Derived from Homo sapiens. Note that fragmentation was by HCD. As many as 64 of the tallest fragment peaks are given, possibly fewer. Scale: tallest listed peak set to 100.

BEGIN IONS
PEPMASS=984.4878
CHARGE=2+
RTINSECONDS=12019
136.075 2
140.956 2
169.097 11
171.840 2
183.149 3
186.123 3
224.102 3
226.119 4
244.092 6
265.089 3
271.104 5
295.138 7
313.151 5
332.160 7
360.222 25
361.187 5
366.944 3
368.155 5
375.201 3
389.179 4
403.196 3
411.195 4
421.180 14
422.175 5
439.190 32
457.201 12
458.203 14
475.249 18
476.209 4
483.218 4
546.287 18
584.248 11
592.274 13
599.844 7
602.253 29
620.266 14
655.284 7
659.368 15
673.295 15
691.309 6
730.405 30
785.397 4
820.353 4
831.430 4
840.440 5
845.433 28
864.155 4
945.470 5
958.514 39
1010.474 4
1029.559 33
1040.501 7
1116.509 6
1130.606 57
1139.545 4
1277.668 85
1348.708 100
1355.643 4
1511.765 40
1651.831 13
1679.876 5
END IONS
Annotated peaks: 360.222 y4, 475.249 y5, 546.287 y6, 659.368 y7, 730.405 y8, 845.433 y9, 958.514 y10, 1029.559 y11, 1130.606 y12, 1277.668 y13, 1348.708 y14, 1511.765 y15, 1679.876 y17, 840.440 y17++, 457.201 b6, 620.266 b7, 691.309 b8, 831.430 y17-H2O++, 271.104 b4-H2O, 368.155 b5-H2O, 439.190 b6-H2O, 602.253 b7-H2O, 673.295 b8-H2O, 820.353 b9-H2O, 592.274 a7, 169.097 PA internal, 226.119 GPA internal, 244.092 ADG internal, 313.151 SGPA internal, 332.160 PAY internal, 389.179 GPAY internal, 403.196 PAYA internal, 136.075 immonium Y
Proposed sequence: SGSGPAYAFTALDALADGGVK - near certain, 99%
Modified residues: none
Formula: C87H134N22O30
Theoretical neutral mass: 1966.9636 Da
Precursor mass error: -1.3 ppm
Explained intensity: 81%
Precursor neutral mass: 1966.961 Da
Order not shown by the fragments: S1-G4, P5-A6, G18-K21